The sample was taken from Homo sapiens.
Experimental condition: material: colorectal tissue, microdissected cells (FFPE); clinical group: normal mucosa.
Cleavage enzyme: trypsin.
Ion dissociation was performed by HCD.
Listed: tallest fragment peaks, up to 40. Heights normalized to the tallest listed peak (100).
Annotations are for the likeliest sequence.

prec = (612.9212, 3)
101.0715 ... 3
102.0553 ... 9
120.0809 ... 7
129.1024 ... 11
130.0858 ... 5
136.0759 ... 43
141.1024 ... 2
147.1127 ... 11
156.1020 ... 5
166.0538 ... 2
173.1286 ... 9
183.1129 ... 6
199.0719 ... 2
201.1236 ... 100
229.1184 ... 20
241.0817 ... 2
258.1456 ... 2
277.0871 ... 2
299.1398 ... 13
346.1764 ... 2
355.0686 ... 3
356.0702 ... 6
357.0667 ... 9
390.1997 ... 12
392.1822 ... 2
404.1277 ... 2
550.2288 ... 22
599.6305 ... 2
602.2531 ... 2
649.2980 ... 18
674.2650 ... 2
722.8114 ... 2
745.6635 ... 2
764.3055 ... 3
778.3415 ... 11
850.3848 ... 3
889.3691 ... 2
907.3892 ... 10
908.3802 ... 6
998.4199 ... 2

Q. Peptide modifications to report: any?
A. Yes. On the peptide: oxidation on M7 and carbamidomethylation on C11.

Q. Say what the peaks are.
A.
| m/z | ion |
|---|---|
| 147.1127 | y(1) +K |
| 390.1997 | y(4) +GGE |
| 550.2288 | y(5) +C(+57.02) |
| 649.2980 | y(6) +V |
| 778.3415 | y(7) +E |
| 907.3892 | y(8) +E |
| 229.1184 | b(2) +DI |
| 392.1822 | b(3) +Y |
| 129.1024 | y(1)-H2O |
| 130.0858 | y(1)-NH3 |
| 258.1456 | y(2)-H2O |
| 889.3691 | y(8)-H2O |
| 201.1236 | a(2) |
| 277.0871 | int(M(+15.99)E) |
| 102.0553 | imm(E) |
| 136.0759 | imm(Y) |

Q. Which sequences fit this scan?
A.
1) DIYYNNM(+15.99)EEVC(+57.02)GGEK 0.99

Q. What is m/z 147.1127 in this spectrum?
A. m/z 147.1127 represents y(1), namely the last residue (K), charge 1+.